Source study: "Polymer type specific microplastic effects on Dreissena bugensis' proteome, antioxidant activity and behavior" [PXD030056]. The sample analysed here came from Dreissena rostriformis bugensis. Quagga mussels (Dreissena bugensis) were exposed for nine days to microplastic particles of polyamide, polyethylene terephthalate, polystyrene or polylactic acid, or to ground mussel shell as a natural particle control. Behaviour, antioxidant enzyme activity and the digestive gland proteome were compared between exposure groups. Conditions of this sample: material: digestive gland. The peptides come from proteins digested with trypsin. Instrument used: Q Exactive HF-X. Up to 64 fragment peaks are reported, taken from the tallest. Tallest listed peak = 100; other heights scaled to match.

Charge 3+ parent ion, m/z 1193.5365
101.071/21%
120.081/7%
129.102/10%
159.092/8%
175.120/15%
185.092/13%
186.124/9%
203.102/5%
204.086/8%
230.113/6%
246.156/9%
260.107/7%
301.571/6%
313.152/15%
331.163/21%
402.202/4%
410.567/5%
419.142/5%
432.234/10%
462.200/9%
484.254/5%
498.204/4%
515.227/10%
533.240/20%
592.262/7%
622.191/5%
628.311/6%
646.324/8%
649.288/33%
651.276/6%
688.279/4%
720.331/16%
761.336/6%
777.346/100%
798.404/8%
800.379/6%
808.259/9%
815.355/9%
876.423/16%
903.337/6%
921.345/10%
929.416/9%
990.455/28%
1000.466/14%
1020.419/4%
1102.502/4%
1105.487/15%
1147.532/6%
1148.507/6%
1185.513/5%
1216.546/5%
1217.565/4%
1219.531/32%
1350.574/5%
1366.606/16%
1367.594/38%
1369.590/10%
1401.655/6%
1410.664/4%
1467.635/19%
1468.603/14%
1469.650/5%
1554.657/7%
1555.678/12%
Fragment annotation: imm Q at 101.071; imm F at 120.081; imm W at 159.092; y1 at 175.120; b2-18 at 185.092; GK internal at 186.124; b2 at 203.102; TQ internal at 230.113; y2 at 246.156; QM internal at 260.107; b3-18 at 313.152; b3 at 331.163; SSED internal at 419.142; y3 at 432.234; b4 at 462.200; PLWS internal at 484.254; b5-18 at 515.227; b5 at 533.240; y4 at 592.262; b6-18 at 628.311; b6 at 646.324; y5 at 649.288; y6 at 720.331; b7 at 761.336; y7 at 777.346; y8 at 876.423; y9 at 990.455; y10 at 1105.487; y11 at 1219.531; y24-17(2+) at 1350.574; y12 at 1366.606; b25(2+) at 1401.655; y13 at 1467.635; y14 at 1554.657
Top candidate: TTQMAIDTGKPLWSSEDYSTFNDNVGAGC(cam)WAR (99%)
Calculated monoisotopic mass: 3577.5878 Da; Precursor mass error: -0.0 ppm; Order not fixed by the main ion series: T8-Y18